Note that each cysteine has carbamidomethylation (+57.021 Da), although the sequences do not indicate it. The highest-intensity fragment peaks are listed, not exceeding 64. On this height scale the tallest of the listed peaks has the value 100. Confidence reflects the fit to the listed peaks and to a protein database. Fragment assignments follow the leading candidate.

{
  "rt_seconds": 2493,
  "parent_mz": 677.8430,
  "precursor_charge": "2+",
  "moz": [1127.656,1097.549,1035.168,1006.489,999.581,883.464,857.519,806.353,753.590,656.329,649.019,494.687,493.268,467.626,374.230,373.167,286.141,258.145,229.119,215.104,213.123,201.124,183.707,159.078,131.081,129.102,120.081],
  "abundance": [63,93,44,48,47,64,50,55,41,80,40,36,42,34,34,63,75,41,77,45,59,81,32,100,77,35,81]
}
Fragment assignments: 493.268 -> y5; 656.329 -> y6; 883.464 -> y8; 1097.549 -> y10; 159.078 -> b2; 258.145 -> b3; 373.167 -> b4; 129.102 -> y1-H2O; 131.081 -> a2; 286.141 -> int AVD
Matches:
* SAVDVNIYASSTK (confidence 0.99)
Elemental formula: C58H95N15O22
Error: -4.5 ppm
Intensity explained: 44%
Bonds covered: 6 of 12
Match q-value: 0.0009
Taxon: Aspergillus oryzae
Neutral mass: 1353.671 Da
Peptide ends: one end was not made by the enzyme
Stretches of unproven order: S1-A2, N6-I7, A9-K13

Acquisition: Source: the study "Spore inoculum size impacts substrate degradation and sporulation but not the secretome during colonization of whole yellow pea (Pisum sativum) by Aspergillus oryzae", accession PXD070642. Species listed for the study: Lathyrus oleraceus and Aspergillus oryzae RIB40. Protein cleavage by trypsin. Data acquired on Orbitrap Exploris 480.